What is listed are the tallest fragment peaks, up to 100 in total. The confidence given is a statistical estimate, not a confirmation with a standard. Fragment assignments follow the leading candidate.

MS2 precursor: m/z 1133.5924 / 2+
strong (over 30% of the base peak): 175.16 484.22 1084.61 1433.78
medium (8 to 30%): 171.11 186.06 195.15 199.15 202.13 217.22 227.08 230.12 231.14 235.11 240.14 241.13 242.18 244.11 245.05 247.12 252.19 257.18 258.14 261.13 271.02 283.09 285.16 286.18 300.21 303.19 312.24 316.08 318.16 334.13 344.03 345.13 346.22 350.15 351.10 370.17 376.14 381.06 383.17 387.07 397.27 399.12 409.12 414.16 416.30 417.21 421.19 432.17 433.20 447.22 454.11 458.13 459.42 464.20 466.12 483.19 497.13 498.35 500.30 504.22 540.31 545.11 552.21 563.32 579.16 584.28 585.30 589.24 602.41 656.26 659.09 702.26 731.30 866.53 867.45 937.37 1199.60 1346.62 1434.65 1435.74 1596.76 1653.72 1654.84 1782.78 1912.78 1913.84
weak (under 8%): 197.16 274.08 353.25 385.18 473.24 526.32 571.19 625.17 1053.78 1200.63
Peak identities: y_1 +R (175.16) | y_2 +K (303.19) | y_3 +L (416.30) | y_5 +SV (602.41) | y_7 +YT (866.53) | y_8 +A (937.37) | y_9 +F (1084.61) | y_10 +D (1199.60) | y_11 +F (1346.62) | y_12 +S (1433.78) | y_13 +Y (1596.76) | y_14 +G (1653.72) | y_15 +E (1782.78) | b_2 +LL (227.08) | b_4 +KE (484.22) | y_2-H2O (285.16) | y_2-NH3 (286.18) | y_5-H2O (584.28) | a_2 (199.15) | y_10 M+1 (1200.63) | y_12 M+1 (1434.65)
Sequence: LLKEEGYSFDFAYTSVLKR, 0.99
Modified residues: none | Molecular formula: C106H160N24O31 | Theoretical neutral mass: 2265.1681 Da | Share of listed intensity explained: 34% | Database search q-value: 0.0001 | Organism: Escherichia coli | Neutral mass: 2265.170 Da

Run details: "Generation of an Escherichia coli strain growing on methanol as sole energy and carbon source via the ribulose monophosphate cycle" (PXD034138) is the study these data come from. In terms of species, the sample is from Escherichia coli. Recorded for this sample: material: cells. Digestion protease: trypsin. Instrument: Orbitrap Fusion Lumos. The fragment scans are low resolution (about ±0.5 m/z).